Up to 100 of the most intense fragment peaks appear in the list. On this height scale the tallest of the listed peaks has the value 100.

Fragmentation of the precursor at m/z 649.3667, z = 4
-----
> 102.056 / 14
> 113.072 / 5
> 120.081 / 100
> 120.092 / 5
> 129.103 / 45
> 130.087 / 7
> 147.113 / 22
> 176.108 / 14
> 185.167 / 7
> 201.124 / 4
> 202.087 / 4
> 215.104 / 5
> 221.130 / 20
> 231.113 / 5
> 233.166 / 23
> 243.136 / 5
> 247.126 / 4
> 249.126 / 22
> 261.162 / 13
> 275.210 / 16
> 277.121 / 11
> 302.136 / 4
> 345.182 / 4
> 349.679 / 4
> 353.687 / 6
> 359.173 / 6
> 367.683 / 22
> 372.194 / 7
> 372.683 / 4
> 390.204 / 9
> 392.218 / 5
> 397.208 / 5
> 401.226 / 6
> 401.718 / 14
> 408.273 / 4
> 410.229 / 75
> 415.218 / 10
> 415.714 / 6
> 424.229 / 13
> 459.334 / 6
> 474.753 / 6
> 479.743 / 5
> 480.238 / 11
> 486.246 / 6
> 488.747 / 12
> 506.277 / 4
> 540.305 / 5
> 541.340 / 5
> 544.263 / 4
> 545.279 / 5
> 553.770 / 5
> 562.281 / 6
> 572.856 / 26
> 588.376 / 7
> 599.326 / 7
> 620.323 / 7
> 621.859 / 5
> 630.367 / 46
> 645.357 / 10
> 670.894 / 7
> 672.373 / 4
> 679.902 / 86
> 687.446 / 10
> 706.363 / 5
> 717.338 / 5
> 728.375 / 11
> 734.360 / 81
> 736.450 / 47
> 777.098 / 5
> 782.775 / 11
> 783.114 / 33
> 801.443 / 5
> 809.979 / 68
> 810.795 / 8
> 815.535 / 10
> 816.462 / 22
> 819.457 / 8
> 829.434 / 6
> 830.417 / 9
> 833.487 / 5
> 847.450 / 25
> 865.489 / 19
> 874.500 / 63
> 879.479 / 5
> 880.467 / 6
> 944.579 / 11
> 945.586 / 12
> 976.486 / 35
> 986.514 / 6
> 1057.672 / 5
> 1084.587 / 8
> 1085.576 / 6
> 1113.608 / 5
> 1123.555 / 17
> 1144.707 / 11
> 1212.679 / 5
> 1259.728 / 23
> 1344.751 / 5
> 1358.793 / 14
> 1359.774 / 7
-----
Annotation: 120.081 [imm(F)] | 679.902 [y12 2+] | 734.360 [b6] | 809.979 [y14 2+] | 874.500 [y15 2+] | 736.450 [y13 2+] | 630.367 [y11 2+] | 129.103 [y1-H2O] | 976.486 [b8] | 572.856 [y10 2+] | 847.450 [b7] | 1259.728 [y11] | 233.166 [internal FI-CO] | 816.462 [y21 3+] | 367.683 [b6 2+] | 147.113 [y1] | 249.126 [b2] | 221.130 [a2] | 865.489 [y15-H2O 2+] | 1123.555 [b9] | 275.210 [y2] | 102.056 [imm(E)] | 1358.793 [y12] | 261.162 [internal FI] | 424.229 [b7 2+] | 488.747 [b8 2+] | 945.586 [y8 iso1] | 944.579 [y8] | 277.121 [internal EF] | 782.775 [y20 3+] | 1144.707 [y10] | 480.238 [b8-NH3 2+] | 815.535 [y7] | 687.446 [y6] | 415.218 [b7-H2O 2+] | 830.417 [b7-NH3] | 390.204 [internal IEF] | 819.457 [a7] | 670.894 [y12-H2O 2+] | 130.087 [y1-NH3] | 372.194 [internal IEF-H2O] | 620.323 [b5] | 588.376 [y5] | 459.334 [y4] | 829.434 [b7-H2O] | 359.173 [b6-NH3 2+] | 562.281 [b9 2+] | 415.714 [b7-NH3 2+] | 486.246 [internal TRNN] | 717.338 [b6-NH3] | 1057.672 [y9] | 215.104 [internal VD] | 706.363 [a6] | 243.136 [internal IE] | 553.770 [b9-NH3 2+] | 231.113 [b2-H2O] | 621.859 [y11-NH3 2+] | 479.743 [b8-H2O 2+] | 408.273 [y7 2+] | 506.277 [b4] | 302.136 [internal VDS] | 201.124 [internal SL]
Top hit: FTTRNNIEFIVDSLEKVEALKK
Confidence: 99%
Lower-ranked matches: none found
Calculated mass: 2593.4116 Da
Intensity explained: 78%
Bond coverage: 19 of 21
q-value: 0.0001
Protein: Dissimilatory sulfite reductase beta subunit (SAMN02745219_00873, A0A1M6DA33)
Residues: 98-119
Order not shown by the fragments: T3-R4, A19-L20

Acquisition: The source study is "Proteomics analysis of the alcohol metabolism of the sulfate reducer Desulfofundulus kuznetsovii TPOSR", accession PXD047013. Source species: Desulfofundulus sp. TPOSR. The enzyme used for digestion was trypsin. Instrument: Orbitrap Exploris 480; fragmentation: HCD.